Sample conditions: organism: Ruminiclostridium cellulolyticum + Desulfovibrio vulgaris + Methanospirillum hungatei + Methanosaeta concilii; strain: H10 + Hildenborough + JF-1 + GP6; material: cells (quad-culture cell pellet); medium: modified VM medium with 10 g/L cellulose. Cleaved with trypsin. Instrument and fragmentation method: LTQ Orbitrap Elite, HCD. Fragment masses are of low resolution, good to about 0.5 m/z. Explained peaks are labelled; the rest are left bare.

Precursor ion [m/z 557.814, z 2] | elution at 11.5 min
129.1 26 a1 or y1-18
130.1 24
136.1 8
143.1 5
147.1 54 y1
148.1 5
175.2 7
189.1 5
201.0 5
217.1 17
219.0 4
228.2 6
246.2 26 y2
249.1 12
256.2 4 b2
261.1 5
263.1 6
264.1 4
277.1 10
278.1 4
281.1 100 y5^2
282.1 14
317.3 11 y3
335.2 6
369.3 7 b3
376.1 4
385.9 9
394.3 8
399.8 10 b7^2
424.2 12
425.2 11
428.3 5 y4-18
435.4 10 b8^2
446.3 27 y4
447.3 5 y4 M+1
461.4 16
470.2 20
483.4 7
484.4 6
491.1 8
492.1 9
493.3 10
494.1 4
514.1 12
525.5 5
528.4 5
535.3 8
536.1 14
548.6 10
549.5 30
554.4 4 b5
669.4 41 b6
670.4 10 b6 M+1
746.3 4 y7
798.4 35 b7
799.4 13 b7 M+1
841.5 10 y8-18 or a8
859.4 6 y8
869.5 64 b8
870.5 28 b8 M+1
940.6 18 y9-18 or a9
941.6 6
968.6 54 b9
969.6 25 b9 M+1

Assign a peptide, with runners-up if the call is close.
RVIGQDEAVK [confident, 99%]

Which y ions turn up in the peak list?
y1, y2, y3, y4, y5, y7 and y8.

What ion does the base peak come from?
It is y5^2 at m/z 281.1: the last 5 residues (DEAVK), charge 2+.

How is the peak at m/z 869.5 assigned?
Ion b8 is the peak at m/z 869.5: the first 8 residues (RVIGQDEA), charge 1+.